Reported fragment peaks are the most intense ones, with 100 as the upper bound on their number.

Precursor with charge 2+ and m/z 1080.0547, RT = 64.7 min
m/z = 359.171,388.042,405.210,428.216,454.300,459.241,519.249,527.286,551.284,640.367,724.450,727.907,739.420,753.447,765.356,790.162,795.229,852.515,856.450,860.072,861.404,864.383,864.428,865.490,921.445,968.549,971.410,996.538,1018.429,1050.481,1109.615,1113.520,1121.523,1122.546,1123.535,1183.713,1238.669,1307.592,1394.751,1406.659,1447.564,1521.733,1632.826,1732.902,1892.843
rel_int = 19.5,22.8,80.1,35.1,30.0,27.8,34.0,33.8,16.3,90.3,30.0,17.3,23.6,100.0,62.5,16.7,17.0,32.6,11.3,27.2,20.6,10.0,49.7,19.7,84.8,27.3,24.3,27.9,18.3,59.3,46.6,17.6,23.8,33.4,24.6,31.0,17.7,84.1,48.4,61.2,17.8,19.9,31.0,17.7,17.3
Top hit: LADGAVLIVDAAEGVM[Oxidation]VNTER
P(correct): 99%
Alternatives: none found
Calculated monoisotopic mass: 2158.0940 Da | Intensity explained: 62% | Bonds covered: 12 of 20 | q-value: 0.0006 | Precursor neutral mass: 2158.095 Da
Ion assignments: 405.21: y3, 428.22: b5, 519.25: y4, 527.29: b6, 640.37: b7, 753.45: b8, 765.36: y6, 852.52: b9, 864.43: y7, 921.45: y8, 1050.48: y9, 1109.62: b12, 1121.52: y10, 1238.67: b13, 1307.59: y12, 1394.75: b15, 1406.66: y13, 1632.83: y15

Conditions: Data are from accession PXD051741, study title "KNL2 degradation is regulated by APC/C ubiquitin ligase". The sample was prepared from Arabidopsis thaliana. GS-tagged KNL2 was affinity-purified on IgG magnetic beads from PSB-D cell extracts, separated by SDS-PAGE, and the gel lanes were sliced and digested in-gel with trypsin. Peptides were run on a C18 nanoLC coupled to a maXis plus UHR-QTOF with DDA and CID. Conditions of this sample: extract: IgG bead affinity purification, in-gel tryptic digest. The digest was prepared with trypsin. The experiment used maXis as its mass spectrometer.